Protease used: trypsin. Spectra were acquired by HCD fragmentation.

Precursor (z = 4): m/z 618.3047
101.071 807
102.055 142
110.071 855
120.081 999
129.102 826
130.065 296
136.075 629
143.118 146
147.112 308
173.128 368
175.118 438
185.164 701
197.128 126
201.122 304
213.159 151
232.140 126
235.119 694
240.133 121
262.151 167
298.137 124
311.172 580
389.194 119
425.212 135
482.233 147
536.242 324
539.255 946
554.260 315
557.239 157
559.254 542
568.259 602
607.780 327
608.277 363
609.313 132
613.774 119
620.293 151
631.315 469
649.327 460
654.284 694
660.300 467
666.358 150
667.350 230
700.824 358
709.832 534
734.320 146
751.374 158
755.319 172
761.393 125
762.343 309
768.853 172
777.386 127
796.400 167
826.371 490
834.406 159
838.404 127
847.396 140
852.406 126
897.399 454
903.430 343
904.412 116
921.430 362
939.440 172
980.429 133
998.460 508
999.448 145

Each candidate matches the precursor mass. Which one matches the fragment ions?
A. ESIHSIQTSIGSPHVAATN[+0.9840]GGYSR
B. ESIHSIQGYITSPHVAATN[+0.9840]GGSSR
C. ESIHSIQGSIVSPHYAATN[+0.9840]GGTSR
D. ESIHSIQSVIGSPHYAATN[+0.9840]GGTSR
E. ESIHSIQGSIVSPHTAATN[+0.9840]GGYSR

E fits best. b and y ions with a match: 12 for A, 6 for B, 11 for C, 8 for D and 18 for E.

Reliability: very high
Assignments:
175.118: y1+
262.151: y2+
425.212: y3+
482.233: y4+
539.255: y5+
654.284: y6+
755.319: y7+
826.371: y8+
897.399: y9+
998.460: y10+
568.259: y11++
660.300: y13++
709.832: y14++
838.404: y17++
554.260: b5+
667.350: b6+
852.406: b8+
939.440: b9+
980.429: y10-H2O+
559.254: y11-H2O++
607.780: y12-H2O++
608.277: y12-NH3++
700.824: y14-H2O++
536.242: b5-H2O+
649.327: b6-H2O+
777.386: b7-H2O+
389.194: b7-H2O++
834.406: b8-H2O+
921.430: b9-H2O+
102.055: a1+
173.128: int SI-CO
185.164: int IV-CO
201.122: int SI
213.159: int IV
235.119: int PH
101.071: imm. Q
110.071: imm. H
136.075: imm. Y